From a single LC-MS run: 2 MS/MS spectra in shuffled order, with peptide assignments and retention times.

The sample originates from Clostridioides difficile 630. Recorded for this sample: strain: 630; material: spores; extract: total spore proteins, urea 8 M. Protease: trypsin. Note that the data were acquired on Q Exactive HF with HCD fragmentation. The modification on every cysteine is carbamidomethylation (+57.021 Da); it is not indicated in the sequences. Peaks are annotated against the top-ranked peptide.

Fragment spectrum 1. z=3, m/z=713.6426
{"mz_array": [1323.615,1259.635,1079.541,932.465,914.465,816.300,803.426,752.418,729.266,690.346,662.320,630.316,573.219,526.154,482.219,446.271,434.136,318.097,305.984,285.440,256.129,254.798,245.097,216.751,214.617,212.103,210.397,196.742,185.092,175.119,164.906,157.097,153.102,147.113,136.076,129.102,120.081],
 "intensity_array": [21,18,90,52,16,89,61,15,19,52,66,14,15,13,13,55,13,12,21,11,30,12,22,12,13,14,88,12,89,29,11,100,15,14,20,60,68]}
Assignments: a2 (157.097), y9 (1079.541), b8 (816.300), b2 (185.092), imm. F (120.081), y11^2+ (662.320), y7 (803.426), y1-18 (129.102), y4 (446.271), y6 (690.346), y8 (932.465), b3 (256.129), int(PM[Oxidation]) (245.097), y11 (1323.615), y11-64 (1259.635), y8-18 (914.465), b6 (573.219), y11-64^2+ (630.316), y1 (147.113), int(NP) (212.103)
Peptide call: SPASDDENPM[Oxidation]FELEN[Deamidated]GNKK, probability 95%
RT: 38.6 min

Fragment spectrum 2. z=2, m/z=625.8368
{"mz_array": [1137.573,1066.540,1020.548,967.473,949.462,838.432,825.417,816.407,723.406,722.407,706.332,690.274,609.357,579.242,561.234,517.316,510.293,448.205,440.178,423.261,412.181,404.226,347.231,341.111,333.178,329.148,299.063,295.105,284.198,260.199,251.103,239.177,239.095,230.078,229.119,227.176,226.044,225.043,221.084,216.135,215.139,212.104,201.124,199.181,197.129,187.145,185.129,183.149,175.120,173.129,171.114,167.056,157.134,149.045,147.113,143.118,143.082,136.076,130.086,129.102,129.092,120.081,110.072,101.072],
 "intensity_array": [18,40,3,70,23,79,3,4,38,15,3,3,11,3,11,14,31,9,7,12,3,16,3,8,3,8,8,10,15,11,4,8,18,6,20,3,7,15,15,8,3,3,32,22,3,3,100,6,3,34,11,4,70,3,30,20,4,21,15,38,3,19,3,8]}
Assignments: b2 (185.129), y7 (838.432), a2 (157.134), y8 (967.473), y9 (1066.540), y1-18 (129.102), y6 (723.406), int(VE-28) (201.124), y4 (510.293), y1 (147.113), y8-18 (949.462), imm. Y (136.076), int(VE) (229.119), int(AV-28) (143.118), y10 (1137.573), y1-17 (130.086), b3 (284.198), y3 (423.261), int(AV) (171.114), y2 (260.199), y5 (609.357), int(N[Deamidated]NV) (329.148), int(N[Deamidated]N) (230.078), int(SY) (251.103)
Peptide call: LAVEN[Deamidated]NVSYLK, probability 98%
RT: 53.2 min